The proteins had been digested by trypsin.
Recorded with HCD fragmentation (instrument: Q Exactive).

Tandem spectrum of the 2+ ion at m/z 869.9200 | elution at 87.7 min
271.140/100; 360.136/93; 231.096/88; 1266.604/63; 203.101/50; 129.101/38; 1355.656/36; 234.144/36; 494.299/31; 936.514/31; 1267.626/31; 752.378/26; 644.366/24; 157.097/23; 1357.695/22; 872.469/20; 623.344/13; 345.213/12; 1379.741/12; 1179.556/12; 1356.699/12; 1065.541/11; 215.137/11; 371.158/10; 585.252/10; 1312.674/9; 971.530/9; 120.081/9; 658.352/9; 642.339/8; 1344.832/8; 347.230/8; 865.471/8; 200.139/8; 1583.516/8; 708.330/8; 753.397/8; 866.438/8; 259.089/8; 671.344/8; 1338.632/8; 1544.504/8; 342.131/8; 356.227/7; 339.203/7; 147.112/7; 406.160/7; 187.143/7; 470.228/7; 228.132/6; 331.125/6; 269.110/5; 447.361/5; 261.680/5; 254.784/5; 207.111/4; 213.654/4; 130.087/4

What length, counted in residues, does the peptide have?
Its length is 15 residues.

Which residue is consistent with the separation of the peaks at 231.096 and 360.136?
The gap equals 129.040 and corresponds to glutamate (E), which has a residue mass of 129.043.

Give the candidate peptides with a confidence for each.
{"TEEISNEALEEFISK": "99%"}

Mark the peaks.
360.14: b3, 231.10: b2, 1266.60: y11, 203.10: a2, 129.10: y1-H2O, 234.14: y2, 494.30: y4, 936.51: y8, 752.38: y6, 623.34: y5, 1065.54: y9, 120.08: imm(F), 347.23: y3, 865.47: y7, 342.13: b3-H2O, 147.11: y1, 406.16: internal EEF, 331.13: internal SNE, 130.09: y1-NH3

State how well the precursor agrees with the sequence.
Referenced to the computed m/z of 869.9227, the error is -3.1 ppm.

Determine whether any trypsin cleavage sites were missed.
No missed cleavages.